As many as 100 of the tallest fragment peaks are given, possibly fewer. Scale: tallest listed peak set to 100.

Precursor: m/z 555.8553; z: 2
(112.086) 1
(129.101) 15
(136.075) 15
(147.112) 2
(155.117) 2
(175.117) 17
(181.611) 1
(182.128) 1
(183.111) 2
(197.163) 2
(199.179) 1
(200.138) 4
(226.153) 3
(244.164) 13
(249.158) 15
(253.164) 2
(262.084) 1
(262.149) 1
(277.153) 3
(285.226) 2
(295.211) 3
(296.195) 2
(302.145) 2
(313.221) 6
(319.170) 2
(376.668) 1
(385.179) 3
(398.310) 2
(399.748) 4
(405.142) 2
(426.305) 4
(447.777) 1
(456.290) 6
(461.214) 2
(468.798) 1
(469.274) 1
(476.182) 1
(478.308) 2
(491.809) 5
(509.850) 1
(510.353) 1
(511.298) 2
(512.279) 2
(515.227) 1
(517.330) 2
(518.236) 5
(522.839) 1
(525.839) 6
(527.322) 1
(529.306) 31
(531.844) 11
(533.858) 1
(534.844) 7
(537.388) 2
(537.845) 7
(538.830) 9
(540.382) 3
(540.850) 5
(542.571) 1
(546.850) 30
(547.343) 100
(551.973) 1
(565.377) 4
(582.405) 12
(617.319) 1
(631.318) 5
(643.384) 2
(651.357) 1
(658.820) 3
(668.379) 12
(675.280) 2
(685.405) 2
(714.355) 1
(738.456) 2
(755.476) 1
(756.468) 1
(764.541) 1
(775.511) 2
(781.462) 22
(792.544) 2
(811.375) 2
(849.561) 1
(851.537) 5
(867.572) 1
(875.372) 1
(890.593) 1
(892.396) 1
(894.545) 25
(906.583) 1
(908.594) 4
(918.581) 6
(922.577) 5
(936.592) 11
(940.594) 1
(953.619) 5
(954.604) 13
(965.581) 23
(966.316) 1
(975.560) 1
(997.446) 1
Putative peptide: KAILRPIGSR
Reliability: very high
Molecular formula: C49H91N17O12
Monoisotopic mass: 1109.7033 Da
Neutral mass: 1109.696 Da
Residues the ladder does not order: P6-I7
Interpreted peaks: 112.086 is imm. R-NH3, 175.117 is y1, 182.128 is b2-H2O, 183.111 is b2-NH3, 200.138 is b2, 262.149 is y2, 285.226 is a3, 295.211 is b3-H2O, 296.195 is b3-NH3, 302.145 is y3-NH3, 313.221 is b3, 319.170 is y3, 398.310 is a4, 399.748 is y7^2, 426.305 is b4, 447.777 is y8-NH3^2, 456.290 is y8^2, 468.798 is b9^2, 491.809 is y9^2, 511.298 is y5-H2O, 512.279 is y5-NH3, 529.306 is y5, 546.850 is precursor-H2O^2, 547.343 is precursor-NH3^2, 565.377 is b5-NH3, 582.405 is b5, 668.379 is y6-NH3, 685.405 is y6, 764.541 is a7, 775.511 is b7-NH3, 781.462 is y7-NH3, 792.544 is b7, 849.561 is b8, 894.545 is y8-NH3, 908.594 is a9, 918.581 is b9-H2O, 936.592 is b9, 965.581 is y9-NH3

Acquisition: The peptides come from proteins digested with trypsin. For these measurements the instrument was Orbitrap Fusion Lumos and fragmentation was done by HCD.